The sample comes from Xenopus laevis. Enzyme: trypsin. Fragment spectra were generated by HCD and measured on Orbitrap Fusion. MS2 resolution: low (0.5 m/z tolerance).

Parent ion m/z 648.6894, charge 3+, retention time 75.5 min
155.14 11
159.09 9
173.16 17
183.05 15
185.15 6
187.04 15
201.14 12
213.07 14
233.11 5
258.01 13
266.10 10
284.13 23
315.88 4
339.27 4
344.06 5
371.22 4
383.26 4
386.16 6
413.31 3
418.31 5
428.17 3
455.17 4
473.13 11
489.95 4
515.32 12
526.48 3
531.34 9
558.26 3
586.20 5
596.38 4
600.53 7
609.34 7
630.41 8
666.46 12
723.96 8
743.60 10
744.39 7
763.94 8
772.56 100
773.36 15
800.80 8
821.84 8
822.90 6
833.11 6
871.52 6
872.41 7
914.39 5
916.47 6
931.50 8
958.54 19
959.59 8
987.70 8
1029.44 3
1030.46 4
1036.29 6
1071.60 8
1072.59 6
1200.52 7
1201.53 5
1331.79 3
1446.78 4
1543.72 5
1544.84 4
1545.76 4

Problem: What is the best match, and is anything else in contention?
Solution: LSTVPDMELSQLVLRDK
Reliability: confident, 99%

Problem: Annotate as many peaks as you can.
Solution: a2 (173.16); b2-18 (183.05); b2 (201.14); y4^2+ (266.10); b3-18 (284.13); y5^2+ (315.88); b4-18 (383.26); y3 (418.31); b8-18^2+ (428.17); y13^3+ (515.32); y4 (531.34); y5 (630.41); y11^2+ (666.46); y12^2+ (723.96); y6 (743.60); b7 (744.39); y13^2+ (772.56); y14^2+ (821.84); b15-18^2+ (833.11); y7 (871.52); y15^2+ (872.41); y16^2+ (916.47); y8 (958.54); y8 iso1 (959.59); y9 (1071.60); y9 iso1 (1072.59); y11 (1331.79); y12 (1446.78); y13 (1543.72); y13 iso1 (1544.84)

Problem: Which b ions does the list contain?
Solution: b2 and b7.

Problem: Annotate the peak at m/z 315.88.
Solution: The identity of the m/z 315.88 peak is y5^2+: the last 5 residues (VLRDK), charge 2+.

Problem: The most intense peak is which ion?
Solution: m/z 772.56 is labelled y13^2+, which refers to the last 13 residues (PDMELSQLVLRDK), charge 2+.

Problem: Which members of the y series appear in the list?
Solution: y3, y4, y5, y6, y7, y8, y9, y11, y12, y13, y14, y15 and y16.